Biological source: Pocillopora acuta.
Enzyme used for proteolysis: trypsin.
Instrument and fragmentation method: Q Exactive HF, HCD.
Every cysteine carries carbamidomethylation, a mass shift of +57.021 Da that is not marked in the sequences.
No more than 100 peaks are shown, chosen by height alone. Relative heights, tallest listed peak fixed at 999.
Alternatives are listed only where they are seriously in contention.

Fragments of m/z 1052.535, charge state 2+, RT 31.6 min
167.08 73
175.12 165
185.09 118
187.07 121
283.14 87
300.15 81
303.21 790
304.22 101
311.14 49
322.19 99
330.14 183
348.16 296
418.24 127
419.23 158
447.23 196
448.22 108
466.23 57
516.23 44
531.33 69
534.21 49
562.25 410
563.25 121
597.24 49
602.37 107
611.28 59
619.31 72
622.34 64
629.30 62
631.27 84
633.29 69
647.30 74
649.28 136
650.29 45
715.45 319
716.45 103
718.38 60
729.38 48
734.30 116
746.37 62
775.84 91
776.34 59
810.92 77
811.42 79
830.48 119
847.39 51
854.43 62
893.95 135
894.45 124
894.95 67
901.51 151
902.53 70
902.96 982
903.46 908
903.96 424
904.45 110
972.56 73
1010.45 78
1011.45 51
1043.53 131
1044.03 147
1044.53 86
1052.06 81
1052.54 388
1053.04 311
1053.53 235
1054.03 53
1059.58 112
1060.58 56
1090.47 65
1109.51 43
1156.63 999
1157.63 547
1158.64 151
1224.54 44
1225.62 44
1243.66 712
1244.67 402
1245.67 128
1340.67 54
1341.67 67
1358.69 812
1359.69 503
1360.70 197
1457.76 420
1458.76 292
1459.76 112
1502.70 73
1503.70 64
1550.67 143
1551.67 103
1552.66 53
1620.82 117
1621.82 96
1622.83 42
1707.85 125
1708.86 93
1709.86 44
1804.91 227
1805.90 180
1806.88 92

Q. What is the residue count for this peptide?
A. Length: 20 residues.

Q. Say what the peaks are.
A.
y1 +R 175.12
y2 +K 303.21
y3 +D 418.24
y4 +I 531.33
y5 +A 602.37
y6 +L 715.45
y7 +D 830.48
y8 +A 901.51
y9 +A 972.56
y10 +S 1059.58
y11 +P 1156.63
y12 +S 1243.66
y12^2 622.34
y13 +D 1358.69
y14 +V 1457.76
y14^2 729.38
y15 +Y 1620.82
y15^2 810.92
y16 +S 1707.85
y16^2 854.43
y17 +P 1804.91
y17^2 902.96
b2 +EG 187.07
b3 +I 300.15
b6 +PSY 647.30
b7 +V 746.37
b15 1502.70
y13-18 1340.67
y13-17 1341.67
y17-18^2 893.95
b5-18 466.23
b6-18 629.30
a6 619.31
a7 718.38
parent-18^2 1043.53
int PS-18 167.08
int PS 185.09
int PSY-18 330.14
int PSY 348.16
int PSYV 447.23
int PSYVD 562.25
int PSYVDS 649.28
y2 isotope 304.22
int PSYVD isotope 563.25
int PSYVDS isotope 650.29
y6 isotope 716.45
y15^2 isotope 811.42
y17-18^2 isotope 894.45
y17^2 isotope 903.46
y17^2 2nd isotope 903.96
y17^2 3rd isotope 904.45
parent-18^2 isotope 1044.03
parent-18^2 2nd isotope 1044.53
y10 isotope 1060.58
y11 isotope 1157.63
y11 2nd isotope 1158.64
y12 isotope 1244.67
y12 2nd isotope 1245.67
y13 isotope 1359.69
y13 2nd isotope 1360.70
y14 isotope 1458.76
y14 2nd isotope 1459.76
b15 isotope 1503.70
y15 isotope 1621.82
y15 2nd isotope 1622.83
y16 isotope 1708.86
y16 2nd isotope 1709.86

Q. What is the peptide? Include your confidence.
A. EGIPSYVDSPSAADLAIDKR
Confidence: 0.99

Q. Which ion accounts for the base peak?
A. It is y11 at m/z 1156.63: the last 11 residues (PSAADLAIDKR), charge 1+.